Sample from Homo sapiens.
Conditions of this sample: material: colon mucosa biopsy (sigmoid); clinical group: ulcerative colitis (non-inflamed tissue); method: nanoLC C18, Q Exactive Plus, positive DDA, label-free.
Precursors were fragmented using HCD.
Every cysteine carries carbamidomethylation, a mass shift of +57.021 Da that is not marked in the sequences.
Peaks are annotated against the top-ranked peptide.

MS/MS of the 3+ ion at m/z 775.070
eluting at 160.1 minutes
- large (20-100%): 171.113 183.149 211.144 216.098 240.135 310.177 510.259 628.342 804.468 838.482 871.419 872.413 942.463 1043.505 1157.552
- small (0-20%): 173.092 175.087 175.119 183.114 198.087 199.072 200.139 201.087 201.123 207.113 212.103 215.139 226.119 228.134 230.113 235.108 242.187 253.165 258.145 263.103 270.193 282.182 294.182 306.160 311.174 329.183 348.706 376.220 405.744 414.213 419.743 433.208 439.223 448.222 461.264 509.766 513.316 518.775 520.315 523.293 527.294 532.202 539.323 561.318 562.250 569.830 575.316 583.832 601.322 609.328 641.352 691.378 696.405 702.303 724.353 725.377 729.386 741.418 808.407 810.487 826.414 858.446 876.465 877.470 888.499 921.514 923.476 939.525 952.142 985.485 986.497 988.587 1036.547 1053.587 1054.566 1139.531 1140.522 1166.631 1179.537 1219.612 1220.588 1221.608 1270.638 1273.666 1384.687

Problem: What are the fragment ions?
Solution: 310.177 [y2 +KY], 439.223 [y3 +E], 510.259 [y4 +A], 609.328 [y5 +V], 724.353 [y6 +D], 871.419 [y7 +F], 942.463 [y8 +A], 1043.505 [y9 +T], 1157.552 [y10 +N], 1270.638 [y11 +L], 1384.687 [y12 +N], 270.193 [b2 +LR], 513.316 [b4 +KD], 628.342 [b5 +D], 838.482 [b7 +PL], 419.743 [b7^2], 939.525 [b8 +T], 1053.587 [b9 +N], 527.294 [b9^2], 583.832 [b10^2 +L], 691.378 [b12^2 +NT], 1139.531 [y10-H2O], 1140.522 [y10-NH3], 253.165 [b2-NH3], 306.160 [b5-NH3^2], 921.514 [b8-H2O], 461.264 [b8-H2O^2], 1036.547 [b9-NH3], 518.775 [b9-NH3^2], 575.316 [b10-NH3^2], 810.487 [a7], 171.113 [internal-VA], 173.092 [internal-TA], 183.149 [internal-PL-CO], 198.087 [internal-TN-H2O], 200.139 [internal-NL-CO], 201.087 [internal-AE], 211.144 [internal-PL], 215.139 [internal-LT], 216.098 [internal-TN], 228.134 [internal-NL], 235.108 [internal-FD-CO], 240.135 [internal-EK-H2O], 258.145 [internal-EK], 263.103 [internal-FD], 311.174 [internal-LTN-H2O], 329.183 [internal-LTN], 433.208 [internal-AFDV], 539.323 [internal-PLTNL]

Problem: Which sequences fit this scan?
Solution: LRKDDPLTNLNTAFDVAEKY, probability 0.99